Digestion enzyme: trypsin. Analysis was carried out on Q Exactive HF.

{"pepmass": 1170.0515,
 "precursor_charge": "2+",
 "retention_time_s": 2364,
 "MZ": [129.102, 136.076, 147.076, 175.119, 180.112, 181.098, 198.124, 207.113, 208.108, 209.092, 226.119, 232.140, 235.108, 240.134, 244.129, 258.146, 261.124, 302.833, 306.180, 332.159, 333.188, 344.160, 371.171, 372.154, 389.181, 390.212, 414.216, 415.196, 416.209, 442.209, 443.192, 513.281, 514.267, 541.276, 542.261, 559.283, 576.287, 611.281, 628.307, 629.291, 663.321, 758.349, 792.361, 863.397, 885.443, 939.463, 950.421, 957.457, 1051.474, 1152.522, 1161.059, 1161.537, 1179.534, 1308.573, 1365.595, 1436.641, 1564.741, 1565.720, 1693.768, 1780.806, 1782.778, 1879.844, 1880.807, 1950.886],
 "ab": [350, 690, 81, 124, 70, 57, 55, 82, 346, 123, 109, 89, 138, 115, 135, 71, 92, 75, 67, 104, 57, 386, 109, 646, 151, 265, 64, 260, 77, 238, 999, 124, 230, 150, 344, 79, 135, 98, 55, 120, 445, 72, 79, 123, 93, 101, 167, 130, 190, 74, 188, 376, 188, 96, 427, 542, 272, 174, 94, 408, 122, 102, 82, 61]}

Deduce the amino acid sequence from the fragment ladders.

A neutral mass of 2338.088 Da follows from the precursor at m/z 1170.0515 with charge 2+.

y ladder, starting at 19.018 for water plus a proton, read from the C-terminus:
y1 175.119: +156.101 = R
y2 232.140: +57.021 = G
y3 333.188: +101.048 = T
y4 390.212: +57.024 = G
y5 576.287: +186.075 = W
y6 663.321: +87.034 = S
y7 792.361: +129.040 = E
y8 863.397: +71.036 = A
y9 950.421: +87.024 = S
y10 1051.474: +101.053 = T
y11 1179.534: +128.060 = Q
y12 1308.573: +129.039 = E
y13 1365.595: +57.022 = G
y14 1436.641: +71.046 = A
y15 1564.741: +128.100 = K
y16 1693.768: +129.027 = E
y17 1780.806: +87.038 = S
MH+ - last y ion: 558.29 = unidentified residues

From the N-terminus, the b series, with one proton (1.007) as its origin:
b2 226.119: +225.112 = maybe P + Q; order not shown
b3 389.181: +163.062 = Y
b5 559.283: +170.102 = maybe A + V, or G + L/I; order not shown

Result: <225.112>Y<170.102>SEKAGEQTSAESWGTGR, incomplete where a mass is shown.

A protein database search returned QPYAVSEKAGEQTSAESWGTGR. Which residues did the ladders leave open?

Gap 225.112 -> QP (225.111)
Gap 170.102 -> AV (170.106)
The peptide's calculated mass is 2338.083 Da.

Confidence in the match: 99%
Labelled peaks:
443.192 → b4-NH3
136.076 → immonium Y
372.154 → b3-NH3
1436.641 → y14
663.321 → y6
1365.595 → y13
1780.806 → y17
1161.537 → precursor-NH3++
208.108 → b2-H2O
542.261 → b5-NH3
1564.741 → y15
390.212 → y4
442.209 → b4-H2O
1051.474 → y10
1161.059 → precursor-H2O++
1179.534 → y11
950.421 → y9
389.181 → b3
541.276 → b5-H2O
235.108 → internal YA
576.287 → y5
957.457 → b9-NH3
175.119 → y1
209.092 → b2-NH3
863.397 → y8
629.291 → b6-NH3
240.134 → internal EK-H2O
371.171 → b3-H2O
226.119 → b2
332.159 → internal PYA
1879.844 → y18
1308.573 → y12
1693.768 → y16
885.443 → b8-H2O
261.124 → internal PY
232.140 → y2
207.113 → internal YA-CO
559.283 → b5
792.361 → y7
758.349 → b7-NH3
258.146 → internal EK
1950.886 → y19
333.188 → y3
628.307 → b6-H2O
198.124 → a2